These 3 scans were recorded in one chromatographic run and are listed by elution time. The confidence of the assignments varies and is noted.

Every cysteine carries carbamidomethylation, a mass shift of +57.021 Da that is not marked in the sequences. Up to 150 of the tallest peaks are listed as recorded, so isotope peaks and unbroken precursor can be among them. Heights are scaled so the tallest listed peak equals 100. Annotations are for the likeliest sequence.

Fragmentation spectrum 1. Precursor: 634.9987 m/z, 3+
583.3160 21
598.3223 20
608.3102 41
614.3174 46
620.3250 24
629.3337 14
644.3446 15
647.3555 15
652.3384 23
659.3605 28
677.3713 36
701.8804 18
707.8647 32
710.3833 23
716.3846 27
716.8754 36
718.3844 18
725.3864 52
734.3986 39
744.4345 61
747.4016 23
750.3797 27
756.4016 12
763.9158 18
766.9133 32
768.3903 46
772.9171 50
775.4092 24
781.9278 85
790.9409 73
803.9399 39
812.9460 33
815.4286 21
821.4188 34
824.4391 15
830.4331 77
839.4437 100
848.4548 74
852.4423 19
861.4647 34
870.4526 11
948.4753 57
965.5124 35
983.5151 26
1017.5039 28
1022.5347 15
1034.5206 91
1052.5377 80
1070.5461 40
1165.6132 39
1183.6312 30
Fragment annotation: [(583.3160, "y10-H2O++"), (608.3102, "b11-NH3++"), (629.3337, "prec-NH3+++"), (747.4016, "y13-H2O++"), (750.3797, "b13++"), (756.4016, "y13++"), (768.3903, "y6+"), (803.9399, "y14-H2O++"), (812.9460, "y14++"), (815.4286, "b7-H2O+"), (861.4647, "y15-H2O++"), (870.4526, "y15++"), (965.5124, "y8-H2O+"), (983.5151, "y8+"), (1052.5377, "y9-H2O+"), (1070.5461, "y9+"), (1165.6132, "y10-H2O+"), (1183.6312, "y10+")]
Likeliest peptide: YDLNTIISSKPKDEKK plus an aluminium ion in place of three protons (+23.958 Da), site not determined
Estimated confidence: probable, 90%

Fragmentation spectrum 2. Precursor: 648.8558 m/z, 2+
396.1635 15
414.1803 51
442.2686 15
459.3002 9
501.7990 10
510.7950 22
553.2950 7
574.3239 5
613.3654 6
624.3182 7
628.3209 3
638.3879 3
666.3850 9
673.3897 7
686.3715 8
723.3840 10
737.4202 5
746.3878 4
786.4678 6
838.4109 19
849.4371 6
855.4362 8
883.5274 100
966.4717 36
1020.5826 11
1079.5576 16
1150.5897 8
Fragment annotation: [(396.1635, "b3-H2O+"), (414.1803, "b3+"), (442.2686, "y8++"), (459.3002, "y4+"), (501.7990, "y9-H2O++"), (510.7950, "y9++"), (553.2950, "int. PIVDQ"), (574.3239, "y5+"), (624.3182, "b5+"), (666.3850, "int. PIVDQL"), (673.3897, "y6+"), (723.3840, "b6+"), (786.4678, "y7+"), (838.4109, "b7+"), (883.5274, "y8+"), (966.4717, "b8+"), (1020.5826, "y9+"), (1079.5576, "b9+"), (1150.5897, "b10+")]
Likeliest peptide: M(+31.99)IHPIVDQLAK
Estimated confidence: favoured, 75%
Other contenders: none of these [outside chance, 25%]

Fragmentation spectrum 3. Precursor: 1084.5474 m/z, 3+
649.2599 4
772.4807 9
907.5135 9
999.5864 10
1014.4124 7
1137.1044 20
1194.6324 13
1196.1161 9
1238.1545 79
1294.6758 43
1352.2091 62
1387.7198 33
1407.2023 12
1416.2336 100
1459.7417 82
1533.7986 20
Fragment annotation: [(772.4807, "y7+"), (999.5864, "y9+"), (1137.1044, "y20++"), (1194.6324, "y21++"), (1238.1545, "y22++"), (1294.6758, "y23++"), (1352.2091, "y24++"), (1387.7198, "y25++"), (1407.2023, "y26-H2O++"), (1416.2336, "y26++"), (1459.7417, "y27++")]
Likeliest peptide: ANFSGADLSDTLMDRMVLNEANLTNAVLVR as its M+1 isotope
Estimated confidence: favoured, 80%
Other contenders: AN(+0.98)FSGADLSDTLMDRMVLNEANLTNAVLVR [outside chance, 5%]
The extra dalton could be deamidation or an isotope peak.

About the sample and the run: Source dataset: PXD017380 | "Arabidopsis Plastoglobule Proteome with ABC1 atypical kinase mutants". The sample derives from Arabidopsis thaliana. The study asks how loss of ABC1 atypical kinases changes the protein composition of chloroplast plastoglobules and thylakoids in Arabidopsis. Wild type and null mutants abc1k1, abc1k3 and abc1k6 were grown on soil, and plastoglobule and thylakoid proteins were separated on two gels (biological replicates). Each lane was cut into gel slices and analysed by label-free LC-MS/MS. Sample details: strain: Col-0; time: 2.5 weeks growth; medium: soil, 16 hour photoperiod. Enzyme: trypsin. The experiment used Q Exactive as its mass spectrometer.